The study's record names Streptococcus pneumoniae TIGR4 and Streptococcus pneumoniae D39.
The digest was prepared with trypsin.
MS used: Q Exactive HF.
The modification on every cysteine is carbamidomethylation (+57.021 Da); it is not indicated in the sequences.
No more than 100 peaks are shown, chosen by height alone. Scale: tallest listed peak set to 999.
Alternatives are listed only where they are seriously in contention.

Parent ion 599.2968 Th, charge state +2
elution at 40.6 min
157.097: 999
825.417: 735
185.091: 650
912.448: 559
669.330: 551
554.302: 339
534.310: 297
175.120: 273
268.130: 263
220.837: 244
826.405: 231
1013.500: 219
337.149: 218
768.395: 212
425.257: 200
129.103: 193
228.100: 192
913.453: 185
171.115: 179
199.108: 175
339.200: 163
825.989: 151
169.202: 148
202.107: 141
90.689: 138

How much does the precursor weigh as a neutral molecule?
The calculation (m/z − 1.00728) × 2 returns 1196.579 Da.

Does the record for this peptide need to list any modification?
No, none to report.

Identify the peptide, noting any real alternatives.
SPTSGVDEHLR (99%)

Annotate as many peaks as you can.
175.120 y1 | 425.257 y3 | 554.302 y4 | 669.330 y5 | 768.395 y6 | 825.417 y7 | 912.448 y8 | 1013.500 y9 | 185.091 b2 | 268.130 b3-H2O | 157.097 a2 | 199.108 int. PT | 913.453 y8 isotope

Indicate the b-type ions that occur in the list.
b2.

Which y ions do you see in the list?
y1, y3, y4, y5, y6, y7, y8 and y9.

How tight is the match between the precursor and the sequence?
Expected m/z 599.2966; deviation +0.4 ppm.

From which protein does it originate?
Pullulanase, type I (pulA, A0A0H2ZLE5, Streptococcus pneumoniae), residues 276 to 286.